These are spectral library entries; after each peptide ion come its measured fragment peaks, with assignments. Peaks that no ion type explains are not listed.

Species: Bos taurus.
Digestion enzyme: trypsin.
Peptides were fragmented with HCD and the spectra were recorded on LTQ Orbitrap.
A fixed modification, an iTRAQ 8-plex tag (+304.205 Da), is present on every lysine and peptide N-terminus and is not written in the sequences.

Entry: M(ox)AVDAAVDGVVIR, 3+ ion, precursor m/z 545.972
175.119 28 y1
288.203 65 y2
452.244 32 b1
523.280 41 b2
543.362 41 y5
622.353 10 b3
658.388 100 y6
737.373 38 b4
744.419 11 b5-CH4SO
757.458 42 y7
808.413 35 b5
828.493 11 y8
879.453 30 b6
1014.564 15 y10
Assignment confidence: 99%